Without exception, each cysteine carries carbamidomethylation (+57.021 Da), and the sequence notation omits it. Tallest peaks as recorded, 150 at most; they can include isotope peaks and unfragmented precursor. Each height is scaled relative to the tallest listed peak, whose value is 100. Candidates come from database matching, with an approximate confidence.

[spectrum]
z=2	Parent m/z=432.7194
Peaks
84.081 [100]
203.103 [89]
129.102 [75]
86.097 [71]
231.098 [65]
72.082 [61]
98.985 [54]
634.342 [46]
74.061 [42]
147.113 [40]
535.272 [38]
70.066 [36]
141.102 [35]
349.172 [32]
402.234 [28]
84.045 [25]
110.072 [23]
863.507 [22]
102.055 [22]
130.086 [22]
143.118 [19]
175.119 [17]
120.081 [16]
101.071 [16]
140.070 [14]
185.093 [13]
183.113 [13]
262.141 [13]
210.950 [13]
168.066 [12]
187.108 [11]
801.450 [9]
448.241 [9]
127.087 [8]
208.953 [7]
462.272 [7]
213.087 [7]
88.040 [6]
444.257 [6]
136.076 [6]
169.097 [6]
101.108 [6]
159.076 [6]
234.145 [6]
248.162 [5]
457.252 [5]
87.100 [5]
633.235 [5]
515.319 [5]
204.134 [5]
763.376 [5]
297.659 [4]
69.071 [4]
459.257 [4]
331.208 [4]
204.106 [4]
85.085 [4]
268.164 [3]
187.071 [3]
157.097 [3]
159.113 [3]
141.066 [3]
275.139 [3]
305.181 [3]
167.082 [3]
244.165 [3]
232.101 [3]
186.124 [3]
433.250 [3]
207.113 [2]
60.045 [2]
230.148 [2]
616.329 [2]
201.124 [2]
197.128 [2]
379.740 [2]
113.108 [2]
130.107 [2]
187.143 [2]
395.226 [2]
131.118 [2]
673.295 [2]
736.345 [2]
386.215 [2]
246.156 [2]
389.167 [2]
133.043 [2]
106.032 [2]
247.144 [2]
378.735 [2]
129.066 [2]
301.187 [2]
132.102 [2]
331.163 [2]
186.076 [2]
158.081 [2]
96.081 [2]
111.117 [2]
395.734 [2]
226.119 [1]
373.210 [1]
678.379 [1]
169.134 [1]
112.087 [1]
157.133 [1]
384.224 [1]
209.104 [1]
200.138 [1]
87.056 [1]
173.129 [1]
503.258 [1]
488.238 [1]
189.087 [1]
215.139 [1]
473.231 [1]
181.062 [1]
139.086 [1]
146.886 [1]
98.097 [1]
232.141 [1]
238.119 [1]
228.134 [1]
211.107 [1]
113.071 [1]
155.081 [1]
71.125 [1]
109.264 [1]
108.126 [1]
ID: TEVSVSDK
Match confidence: 99%
Alternatives: n/a
PTMs: none
Formula: C35H61N9O16
Calculated monoisotopic mass: 863.4236 Da
Precursor error: +0.7 ppm
Explained intensity: 53%
Backbone bonds with an ion: 7 of 7
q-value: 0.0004
Observed mass: 863.424 Da
Order not fixed by the main ion series: none
Fragment matches: 60.045 immonium S, 72.082 immonium V, 74.061 a1, 84.045 immonium E-H2O, 84.081 immonium K-NH3, 85.085 immonium K-NH3 isotope, 88.040 immonium D, 101.108 immonium K, 102.055 immonium E, 129.102 y1-H2O, 130.086 y1-NH3, 130.107 y1-H2O isotope, 147.113 y1, 203.103 a2, 204.106 a2 isotope, 213.087 b2-H2O, 231.098 b2, 232.101 b2 isotope, 262.141 y2, 331.163 y3-H2O, 349.172 y3, 373.210 int. VSVS, 389.167 int. SVSD, 448.241 y4, 535.272 y5, 616.329 y6-H2O, 634.342 y6, 763.376 y7

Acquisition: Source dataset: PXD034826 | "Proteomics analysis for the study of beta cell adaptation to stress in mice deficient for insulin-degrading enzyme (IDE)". Organism: Mus musculus. Experimental condition: strain: NOD; material: pancreatic islets. Proteins were proteolysed with trypsin. MS used: timsTOF. Multiply charged fragments may be listed at their singly charged m/z, since the data were charge-deconvoluted.